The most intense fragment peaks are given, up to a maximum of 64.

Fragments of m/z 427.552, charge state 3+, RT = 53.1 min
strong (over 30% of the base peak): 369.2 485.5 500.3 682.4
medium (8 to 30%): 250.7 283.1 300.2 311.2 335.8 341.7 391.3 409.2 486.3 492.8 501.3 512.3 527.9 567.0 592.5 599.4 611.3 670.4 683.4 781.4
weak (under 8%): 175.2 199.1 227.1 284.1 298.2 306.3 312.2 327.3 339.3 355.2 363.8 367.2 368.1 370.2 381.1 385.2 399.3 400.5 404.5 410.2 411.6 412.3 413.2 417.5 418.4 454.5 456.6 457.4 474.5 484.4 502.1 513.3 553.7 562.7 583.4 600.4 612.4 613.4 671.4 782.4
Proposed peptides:
  PEADVVAVMGHR [high]
Formula: C54H89N17O17S
Cleavage: one end was not made by the enzyme
Residues whose order the peaks leave open: none
Labelled peaks:
  485.5 b10++
  500.3 y4
  369.2 y3
  682.4 b7
  527.9 y10++
  611.3 b6
  599.4 y5
  592.5 y11++
  512.3 b5
  341.7 b7++
  335.8 y6++
  670.4 y6
  391.3 b8++
  501.3 y4 iso1
  781.4 b8
  300.2 y5++
  250.7 y4++
  683.4 b7 iso1
  370.2 y3 iso1
  612.4 b6 iso1
  413.2 b4
  227.1 b2
  782.4 b8 iso1
  600.4 y5 iso1
  671.4 y6 iso1
  175.2 y1
  513.3 b5 iso1
  298.2 b3

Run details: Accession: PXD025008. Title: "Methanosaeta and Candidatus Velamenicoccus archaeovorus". Digestion enzyme: trypsin. Spectra from LTQ Orbitrap Velos, fragmentation method CID. Fragment m/z values are accurate only to about 0.5.